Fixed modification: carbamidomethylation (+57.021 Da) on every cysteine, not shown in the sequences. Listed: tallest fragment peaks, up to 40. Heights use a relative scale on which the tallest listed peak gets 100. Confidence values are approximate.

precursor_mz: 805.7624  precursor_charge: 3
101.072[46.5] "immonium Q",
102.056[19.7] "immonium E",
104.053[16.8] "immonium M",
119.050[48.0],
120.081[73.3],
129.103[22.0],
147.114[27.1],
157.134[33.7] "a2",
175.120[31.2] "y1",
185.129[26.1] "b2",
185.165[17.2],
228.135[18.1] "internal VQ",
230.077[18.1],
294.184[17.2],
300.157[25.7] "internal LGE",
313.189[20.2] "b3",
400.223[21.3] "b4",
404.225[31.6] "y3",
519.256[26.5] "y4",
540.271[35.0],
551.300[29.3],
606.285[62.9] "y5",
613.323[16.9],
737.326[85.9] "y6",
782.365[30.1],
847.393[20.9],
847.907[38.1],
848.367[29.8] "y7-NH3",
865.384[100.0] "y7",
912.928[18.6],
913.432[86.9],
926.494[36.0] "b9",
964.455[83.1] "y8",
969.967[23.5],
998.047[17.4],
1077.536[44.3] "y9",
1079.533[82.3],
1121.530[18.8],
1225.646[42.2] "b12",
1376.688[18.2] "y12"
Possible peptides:
  ALQSPTSQILGEILVQMSDTQR | 0.99
Modifications: none
Chemical formula: C102H175N29O36S
Precursor error: +7.4 ppm
Backbone bonds with an ion: 14 of 21
Source protein: BAR/IMD domain-containing adapter protein 2-like 2 (BAIAP2L2, Q6UXY1)
Location: 62-83
Taxon: Homo sapiens
Measured neutral mass: 2414.265 Da
Order not fixed by the main ion series: A1-L2, P5-I9, G11-E12, T20-Q21

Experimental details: Taxonomy: Homo sapiens. Protein digestion was performed with trypsin. Method used for fragmentation: HCD.